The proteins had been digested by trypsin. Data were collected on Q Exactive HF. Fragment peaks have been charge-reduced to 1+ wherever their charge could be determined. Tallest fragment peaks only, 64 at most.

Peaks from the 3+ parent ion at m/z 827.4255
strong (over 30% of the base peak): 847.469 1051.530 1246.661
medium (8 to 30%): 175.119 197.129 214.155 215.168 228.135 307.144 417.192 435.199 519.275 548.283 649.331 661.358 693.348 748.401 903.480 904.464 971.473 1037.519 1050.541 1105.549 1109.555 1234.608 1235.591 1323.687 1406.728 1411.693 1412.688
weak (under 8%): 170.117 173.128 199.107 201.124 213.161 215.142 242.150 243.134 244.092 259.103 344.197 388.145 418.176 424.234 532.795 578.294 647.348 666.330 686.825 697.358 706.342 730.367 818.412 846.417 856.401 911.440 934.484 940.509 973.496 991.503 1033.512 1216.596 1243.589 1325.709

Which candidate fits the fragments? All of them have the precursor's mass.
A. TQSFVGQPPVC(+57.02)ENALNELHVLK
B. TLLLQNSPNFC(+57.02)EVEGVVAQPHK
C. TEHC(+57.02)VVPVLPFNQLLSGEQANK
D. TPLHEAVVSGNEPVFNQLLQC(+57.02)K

D, which is TPLHEAVVSGNEPVFNQLLQC(+57.02)K. Tally of matched b and y ions: 0 for A, 1 for B, 2 for C and 19 for D.

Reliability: 0.99
Marked peaks: 197.129 is int. PV, 199.107 is b(2), 214.155 is int. QL-CO, 242.150 is int. QL, 244.092 is int. NE, 259.103 is int. SGN, 307.144 is y(2), 344.197 is int. PVF, 388.145 is int. SGNE, 417.192 is y(3)-H2O, 418.176 is y(3)-NH3, 424.234 is b(8)++, 435.199 is y(3), 548.283 is y(4), 578.294 is b(5), 647.348 is int. PLHEAV, 649.331 is b(6), 661.358 is y(5), 666.330 is b(13)++, 748.401 is b(7), 846.417 is b(16)++, 847.469 is b(8), 903.480 is y(7), 934.484 is b(9), 973.496 is b(10)-H2O, 991.503 is b(10), 1033.512 is y(8)-NH3, 1050.541 is y(8), 1105.549 is b(11), 1216.596 is b(12)-H2O, 1234.608 is b(12), 1246.661 is y(10)